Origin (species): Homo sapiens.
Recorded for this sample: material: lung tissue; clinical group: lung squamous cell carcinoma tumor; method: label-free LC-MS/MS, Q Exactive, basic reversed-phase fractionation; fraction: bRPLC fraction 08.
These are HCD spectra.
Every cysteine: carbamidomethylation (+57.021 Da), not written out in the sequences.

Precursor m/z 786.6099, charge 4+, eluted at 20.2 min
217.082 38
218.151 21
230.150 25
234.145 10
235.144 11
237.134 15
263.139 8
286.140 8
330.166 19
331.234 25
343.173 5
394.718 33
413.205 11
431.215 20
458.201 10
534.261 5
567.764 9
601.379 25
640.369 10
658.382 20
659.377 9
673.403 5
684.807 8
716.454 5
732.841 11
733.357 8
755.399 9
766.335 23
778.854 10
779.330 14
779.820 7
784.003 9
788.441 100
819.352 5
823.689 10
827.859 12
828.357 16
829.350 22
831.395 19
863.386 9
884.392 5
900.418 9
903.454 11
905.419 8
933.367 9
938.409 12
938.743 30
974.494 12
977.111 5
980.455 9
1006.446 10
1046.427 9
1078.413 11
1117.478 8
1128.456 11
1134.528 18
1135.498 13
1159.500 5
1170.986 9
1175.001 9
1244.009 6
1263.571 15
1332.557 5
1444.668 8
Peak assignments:
y2 +AK	218.151
y3 +L	331.234
y6 +RAD	673.403
y7 +D	788.441
y7^2	394.718
y8 +D	903.454
y9 +A	974.494
y10 +C	1134.528
y10^2	567.764
y11 +E	1263.571
y15^2	831.395
y20^2	1175.001
y21^3 +H	829.350
b2 +TD	217.082
b3 +L	330.166
b4 +T	431.215
b6 +KV	658.382
b14^2	827.859
b15^2 +L	884.392
b24^3	938.409
y10-17	1117.478
b4-18	413.205
b6-18	640.369
b14-17^2	819.352
int. TK	230.150
int. VH	237.134
int. GDL	286.140
int. DRA	343.173
int. ADDR	458.201
b14^2 M+1	828.357
b24^3 M+1	938.743
Shortlist:
1. TDLTKVHTECCHGDLLECADDRADLAK, almost certain
Monoisotopic mass: 3142.4118 Da
Share of listed intensity explained: 64%
Bonds covered: 16 of 26
Source protein: Albumin (ALB, P02768)
Residues: 260-286
Species: Homo sapiens